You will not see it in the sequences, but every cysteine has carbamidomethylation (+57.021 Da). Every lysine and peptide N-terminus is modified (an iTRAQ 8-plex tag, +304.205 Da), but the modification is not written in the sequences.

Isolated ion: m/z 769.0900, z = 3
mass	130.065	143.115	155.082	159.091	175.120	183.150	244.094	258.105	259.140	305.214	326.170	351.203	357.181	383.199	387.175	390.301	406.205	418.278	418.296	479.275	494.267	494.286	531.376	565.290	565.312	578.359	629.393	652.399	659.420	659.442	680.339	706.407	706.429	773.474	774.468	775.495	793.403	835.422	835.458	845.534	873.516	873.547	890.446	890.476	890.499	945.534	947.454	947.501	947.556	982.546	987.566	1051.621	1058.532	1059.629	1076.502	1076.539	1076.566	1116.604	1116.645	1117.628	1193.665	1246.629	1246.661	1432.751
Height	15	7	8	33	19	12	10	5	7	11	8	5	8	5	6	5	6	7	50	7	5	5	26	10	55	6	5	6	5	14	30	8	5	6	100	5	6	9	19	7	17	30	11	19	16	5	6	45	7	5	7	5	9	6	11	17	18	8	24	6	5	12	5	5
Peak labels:
  155.08 internal GP
  159.09 immonium W
  175.12 y1
  244.09 internal QD
  259.14 y2-NH3
  305.21 intact tag
  326.17 internal PID
  390.30 a1
  406.21 y3-NH3
  418.30 b1
  494.27 y4
  531.38 b2
  565.31 y5
  659.44 b3
  680.34 y6
  774.47 b4
  873.55 b5
  890.48 y8
  947.50 y9
  1058.53 y10-H2O
  1059.63 b6
  1076.54 y10
  1116.65 b7
  1246.63 y12
Best candidate: LIQDVWGIEGPIDAAFTR, 0.99
Modifications: only the fixed ones
Chemical formula: C99[13C]7H165N26[15N]O30
Intensity explained: 63%
Backbone bonds with an ion: 14 of 17
Protein: SMB domain-containing protein (VTN, A0ABI8A335)
Position in protein: 186-203
Protein's organism: Felis catus
Precursor neutral mass: 2304.248 Da

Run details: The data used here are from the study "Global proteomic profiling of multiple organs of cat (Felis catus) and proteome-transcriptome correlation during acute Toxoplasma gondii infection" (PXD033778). Material from Felis catus was analysed. The sample: time: 7 days post-infection. The proteins had been digested by trypsin. The measurements were made on TripleTOF 5600.